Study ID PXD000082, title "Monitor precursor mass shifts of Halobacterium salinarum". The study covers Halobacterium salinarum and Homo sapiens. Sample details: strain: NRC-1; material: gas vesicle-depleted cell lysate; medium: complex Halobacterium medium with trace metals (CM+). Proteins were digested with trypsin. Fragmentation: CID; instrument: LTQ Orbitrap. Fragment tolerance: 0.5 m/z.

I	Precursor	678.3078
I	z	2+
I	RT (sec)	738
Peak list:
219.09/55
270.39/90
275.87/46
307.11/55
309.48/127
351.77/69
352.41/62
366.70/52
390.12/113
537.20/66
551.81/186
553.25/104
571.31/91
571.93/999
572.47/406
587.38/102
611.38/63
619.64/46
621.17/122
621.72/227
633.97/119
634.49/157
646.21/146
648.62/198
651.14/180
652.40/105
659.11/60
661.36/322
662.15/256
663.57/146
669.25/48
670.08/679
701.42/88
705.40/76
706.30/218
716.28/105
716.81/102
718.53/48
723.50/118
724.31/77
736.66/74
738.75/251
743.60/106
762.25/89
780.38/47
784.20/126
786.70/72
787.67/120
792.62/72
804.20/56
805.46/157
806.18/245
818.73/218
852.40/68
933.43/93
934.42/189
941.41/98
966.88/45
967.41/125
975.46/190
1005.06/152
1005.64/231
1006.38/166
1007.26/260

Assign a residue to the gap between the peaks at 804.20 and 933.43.
gap=129.23; residue=glutamate (E); residue mass=129.04

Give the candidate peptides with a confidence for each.
DVHAEVAEDGGEK, 0.99

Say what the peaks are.
275.87 (y2) | 390.12 (y4) | 571.31 (y11²⁺) | 633.97 (y6) | 651.14 (b6) | 669.25 (parent-H2O²⁺) | 670.08 (parent-NH3²⁺) | 804.20 (y8) | 933.43 (y9)

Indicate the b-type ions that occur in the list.
b6.